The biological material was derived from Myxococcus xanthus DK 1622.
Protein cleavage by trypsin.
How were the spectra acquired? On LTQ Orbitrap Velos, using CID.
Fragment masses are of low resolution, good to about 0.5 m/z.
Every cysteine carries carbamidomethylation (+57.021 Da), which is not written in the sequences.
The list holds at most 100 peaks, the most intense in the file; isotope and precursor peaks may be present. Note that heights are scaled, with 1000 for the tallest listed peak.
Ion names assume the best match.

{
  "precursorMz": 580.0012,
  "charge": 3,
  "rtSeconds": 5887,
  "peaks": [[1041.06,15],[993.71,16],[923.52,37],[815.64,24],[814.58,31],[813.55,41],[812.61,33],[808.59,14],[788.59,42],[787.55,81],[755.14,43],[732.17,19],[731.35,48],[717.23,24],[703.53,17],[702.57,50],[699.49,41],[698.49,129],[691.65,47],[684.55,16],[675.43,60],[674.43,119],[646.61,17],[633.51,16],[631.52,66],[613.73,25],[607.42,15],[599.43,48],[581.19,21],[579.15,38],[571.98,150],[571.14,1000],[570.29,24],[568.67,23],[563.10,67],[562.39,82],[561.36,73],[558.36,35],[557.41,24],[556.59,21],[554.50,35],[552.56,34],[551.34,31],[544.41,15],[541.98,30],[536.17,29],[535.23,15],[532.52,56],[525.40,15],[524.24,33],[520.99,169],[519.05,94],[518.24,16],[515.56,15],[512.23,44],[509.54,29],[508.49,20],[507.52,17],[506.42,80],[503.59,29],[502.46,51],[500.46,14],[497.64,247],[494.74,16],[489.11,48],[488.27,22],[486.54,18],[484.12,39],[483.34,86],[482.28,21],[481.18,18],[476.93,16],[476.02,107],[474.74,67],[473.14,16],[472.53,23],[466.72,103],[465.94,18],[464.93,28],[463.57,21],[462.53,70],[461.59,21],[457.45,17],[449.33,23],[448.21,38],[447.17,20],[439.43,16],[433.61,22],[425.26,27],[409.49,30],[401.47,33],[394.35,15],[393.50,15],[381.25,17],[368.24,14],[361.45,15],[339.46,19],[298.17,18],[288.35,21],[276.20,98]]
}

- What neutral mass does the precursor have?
  1736.982 Da, the result of (m/z minus 1.00728) times 3.

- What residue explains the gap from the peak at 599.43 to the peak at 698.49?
  The step is 99.06; valine (V) has residue mass 99.07 and matches it.

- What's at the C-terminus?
  R, arginine.

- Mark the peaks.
  288.35  y2
401.47  y3
502.46  y4
631.52  y5
702.57  y6
520.99  y9++
599.43  b5
698.49  b6
923.52  b8
519.05  b9++
483.34  b4-NH3
699.49  b6 iso1
703.53  y6 iso1

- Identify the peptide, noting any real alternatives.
  IAWEVVPQLAETIIR
P(correct): 0.99

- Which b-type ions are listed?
  b5, b6, b8 and b9.

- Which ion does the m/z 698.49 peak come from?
  m/z 698.49 corresponds to b6, i.e. the first 6 residues (IAWEVV), charge 1+.

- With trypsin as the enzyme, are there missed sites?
  No, none.